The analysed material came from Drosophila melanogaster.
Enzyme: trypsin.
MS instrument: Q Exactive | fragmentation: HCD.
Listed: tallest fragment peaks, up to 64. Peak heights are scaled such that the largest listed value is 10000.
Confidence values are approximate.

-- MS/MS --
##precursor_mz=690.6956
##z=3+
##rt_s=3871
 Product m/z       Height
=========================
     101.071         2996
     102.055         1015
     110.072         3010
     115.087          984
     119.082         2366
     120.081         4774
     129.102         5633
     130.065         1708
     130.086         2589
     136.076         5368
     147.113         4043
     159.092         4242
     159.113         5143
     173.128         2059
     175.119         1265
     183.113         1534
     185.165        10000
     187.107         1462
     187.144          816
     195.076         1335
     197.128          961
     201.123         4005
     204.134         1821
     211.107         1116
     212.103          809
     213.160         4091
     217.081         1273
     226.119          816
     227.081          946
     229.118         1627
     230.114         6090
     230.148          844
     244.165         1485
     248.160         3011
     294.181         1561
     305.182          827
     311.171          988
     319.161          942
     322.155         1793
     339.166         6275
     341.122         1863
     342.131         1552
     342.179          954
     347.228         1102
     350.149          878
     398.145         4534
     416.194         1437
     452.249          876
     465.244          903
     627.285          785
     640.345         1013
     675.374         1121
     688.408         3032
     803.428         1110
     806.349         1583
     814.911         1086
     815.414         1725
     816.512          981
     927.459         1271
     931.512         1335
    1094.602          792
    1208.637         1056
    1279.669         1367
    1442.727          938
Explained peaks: 185.165 [a2], 129.102 [y1-H2O], 136.076 [imm Y], 159.092 [imm W], 213.160 [b2], 147.113 [y1], 688.408 [y6], 248.160 [y2], 101.071 [imm Q], 130.086 [y1-NH3], 815.414 [y13++ 13C], 416.194 [internal TQW], 1279.669 [y11], 347.228 [y3], 814.911 [y13++], 1208.637 [y10], 640.345 [y11++], 816.512 [y7], 1442.727 [y12], 230.148 [y2-H2O], 1094.602 [y9]
ID: IVTQWYANYDKPMLVTK
Est. probability: 0.99
Chemical formula: C97H148N22O26S | Calculated mass: 2069.0656 Da | Error: -0.3 ppm | Matched intensity: 42% | Backbone bonds with an ion: 11 of 16 | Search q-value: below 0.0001 | Order not shown by the fragments: I1-V2, T3-Q4, Y9-D10, P12-L14